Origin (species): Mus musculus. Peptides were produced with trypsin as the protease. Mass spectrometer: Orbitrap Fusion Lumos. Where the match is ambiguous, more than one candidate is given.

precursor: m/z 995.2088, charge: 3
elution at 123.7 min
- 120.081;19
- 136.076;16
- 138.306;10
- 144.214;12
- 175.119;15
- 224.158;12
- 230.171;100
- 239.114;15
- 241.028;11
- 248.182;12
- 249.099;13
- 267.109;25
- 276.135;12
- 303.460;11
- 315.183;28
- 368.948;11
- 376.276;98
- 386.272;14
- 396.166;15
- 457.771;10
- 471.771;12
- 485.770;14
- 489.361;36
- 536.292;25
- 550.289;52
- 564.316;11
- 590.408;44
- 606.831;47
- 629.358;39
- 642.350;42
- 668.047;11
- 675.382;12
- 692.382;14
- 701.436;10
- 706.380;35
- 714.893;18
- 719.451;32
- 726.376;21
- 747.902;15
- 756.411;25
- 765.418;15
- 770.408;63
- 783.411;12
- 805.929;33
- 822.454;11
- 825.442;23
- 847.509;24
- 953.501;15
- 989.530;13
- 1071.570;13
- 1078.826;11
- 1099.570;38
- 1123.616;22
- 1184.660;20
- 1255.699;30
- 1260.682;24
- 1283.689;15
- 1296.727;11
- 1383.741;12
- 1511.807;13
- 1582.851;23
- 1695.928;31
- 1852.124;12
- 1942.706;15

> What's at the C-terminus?
Residue: lysine (K).

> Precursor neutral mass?
That works out to 2982.605 Da: (m/z − 1.00728) × 3.

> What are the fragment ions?
mz,ion
230.17,cleaved tag
376.28,y1
770.41,b11²⁺
550.29,b7²⁺
606.83,b8²⁺
590.41,y3
642.35,b9²⁺
629.36,b3
1099.57,b7
489.36,y2
706.38,b10²⁺
805.93,b12²⁺
719.45,y4
1255.70,a9
315.18,b3²⁺
267.11,internal-HE
1260.68,y8
847.51,y5
825.44,b5-NH3
1123.62,y7
726.38,b4-NH3
120.08,imm(F)
1283.69,b9
239.11,internal-HE-CO
953.50,b6-NH3
485.77,b6²⁺
386.27,b1
249.10,internal-HE-H2O
989.53,precursor-NH3³⁺
1071.57,y16²⁺
276.14,internal-FQ
701.44,y4-H2O

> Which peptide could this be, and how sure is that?
(tmt)-RQDNVQELAQQAIHEFQETLK(tmt) [0.99]

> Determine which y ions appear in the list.
y1, y2, y3, y4, y5, y7, y8 and y16.

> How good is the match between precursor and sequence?
The expected m/z is 995.2049, making the error +3.9 ppm.